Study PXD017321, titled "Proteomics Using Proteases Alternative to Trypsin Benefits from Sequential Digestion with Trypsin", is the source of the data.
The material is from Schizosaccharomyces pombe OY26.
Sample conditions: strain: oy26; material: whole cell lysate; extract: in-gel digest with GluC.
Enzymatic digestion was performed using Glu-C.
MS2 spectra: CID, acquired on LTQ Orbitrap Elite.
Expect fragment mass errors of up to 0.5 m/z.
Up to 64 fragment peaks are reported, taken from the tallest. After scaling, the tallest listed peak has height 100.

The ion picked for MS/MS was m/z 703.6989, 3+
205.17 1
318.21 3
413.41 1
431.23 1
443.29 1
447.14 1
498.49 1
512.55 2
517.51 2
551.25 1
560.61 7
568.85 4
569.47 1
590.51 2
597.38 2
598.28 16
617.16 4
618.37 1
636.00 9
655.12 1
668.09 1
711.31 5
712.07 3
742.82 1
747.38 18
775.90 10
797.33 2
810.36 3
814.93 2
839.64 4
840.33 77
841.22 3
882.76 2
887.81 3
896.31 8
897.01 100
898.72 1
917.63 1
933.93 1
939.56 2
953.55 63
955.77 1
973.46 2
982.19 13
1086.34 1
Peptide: TDRLLGVHMIGPMAGELIGE
How sure: 0.99
Modified residues: none | Matched intensity: 36% | Cleavages seen: 8 of 19 | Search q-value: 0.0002 | Protein match: Dihydrolipoyl dehydrogenase, mitochondrial (dld1, O00087) | Protein positions: 449-468 | Species: Schizosaccharomyces pombe | Measured neutral mass: 2108.075 Da | Order not shown by the fragments: T1-I10, P12-M13, G19-E20
Assignments: 840.33 is b16++; 598.28 is b17+++; 775.90 is b15++; 636.00 is b18+++; 896.31 is b17++; 711.31 is b13++; 568.85 is b10++; 617.16 is y6+; 318.21 is y3+; 973.46 is y10+; 597.38 is b11++; 517.51 is b15+++